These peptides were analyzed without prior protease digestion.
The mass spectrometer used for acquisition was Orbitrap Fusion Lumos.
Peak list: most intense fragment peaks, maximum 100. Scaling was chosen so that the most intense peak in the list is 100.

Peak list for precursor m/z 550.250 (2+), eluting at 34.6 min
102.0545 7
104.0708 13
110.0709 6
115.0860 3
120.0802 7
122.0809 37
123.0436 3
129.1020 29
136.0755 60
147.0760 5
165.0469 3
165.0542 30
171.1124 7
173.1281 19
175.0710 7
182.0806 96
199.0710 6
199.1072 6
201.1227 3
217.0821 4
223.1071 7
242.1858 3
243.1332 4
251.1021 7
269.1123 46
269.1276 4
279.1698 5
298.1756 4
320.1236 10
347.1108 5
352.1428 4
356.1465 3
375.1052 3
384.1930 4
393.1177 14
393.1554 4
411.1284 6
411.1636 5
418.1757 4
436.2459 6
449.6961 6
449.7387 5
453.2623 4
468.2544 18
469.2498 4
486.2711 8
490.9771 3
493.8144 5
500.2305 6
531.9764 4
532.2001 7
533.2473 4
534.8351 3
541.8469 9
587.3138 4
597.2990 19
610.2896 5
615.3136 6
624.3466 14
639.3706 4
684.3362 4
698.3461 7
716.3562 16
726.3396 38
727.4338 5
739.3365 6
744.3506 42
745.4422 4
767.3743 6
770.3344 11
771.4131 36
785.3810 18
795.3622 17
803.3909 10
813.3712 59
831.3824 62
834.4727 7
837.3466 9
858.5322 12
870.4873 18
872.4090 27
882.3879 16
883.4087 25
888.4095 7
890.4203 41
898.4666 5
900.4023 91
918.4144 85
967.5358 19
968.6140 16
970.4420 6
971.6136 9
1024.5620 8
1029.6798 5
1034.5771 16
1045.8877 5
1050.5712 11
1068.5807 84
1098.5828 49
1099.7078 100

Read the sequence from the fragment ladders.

Charge 2+ and m/z 550.250 put the neutral mass of the precursor at 1098.485 Da.

For the y series, read from the C-terminus and start from water plus a proton (19.018):
y1 182.0806: +163.0628 = Y
y2 269.1123: +87.0317 = S
y3 356.1465: +87.0342 = S
y(n) 770.3344: +414.1879 = unidentified residues
y(n) 883.4087: +113.0743 = L/I
y(n) 970.4420: +87.0333 = S
MH+ - last y ion: 129.05 = E

b-ion series, N-terminus onward, starting at 1.007 (a proton):
b2 217.0821: +216.0748 = a gap, perhaps D + T, or E + S
b4 486.2711: +269.1890 = a gap, perhaps L/I + R
b5 615.3136: +129.0425 = E
b6 744.3506: +129.0370 = E
b7 831.3824: +87.0318 = S
b8 918.4144: +87.0320 = S
Delta (MH+ - H2O - last b): 163.07 = Y

Across the two ladders, b 486.2711 to the complement of y 770.3344: 156.11 = R

The peptide comes out as ESIREESSY, calculated mass 1098.483 Da. The mass differences alone cannot distinguish L from I.

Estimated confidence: 0.99
Fragment assignments: a1 = 102.0545, immonium Y = 136.0755, int SS-CO = 147.0760, int SI-CO = 173.1281, int SS = 175.0710, y1 = 182.0806, b2-H2O = 199.0710, int SI = 201.1227, b2 = 217.0821, y2-H2O = 251.1021, y2 = 269.1123, y3 = 356.1465, b4-H2O = 468.2544, b4-NH3 = 469.2498, b4 = 486.2711, a5 = 587.3138, b5-H2O = 597.2990, b5 = 615.3136, a6 = 716.3562, b6-H2O = 726.3396, b6 = 744.3506, y6 = 770.3344, a7 = 803.3909, b7-H2O = 813.3712, b7 = 831.3824, y7 = 883.4087, a8 = 890.4203, b8-H2O = 900.4023, b8 = 918.4144, y8 = 970.4420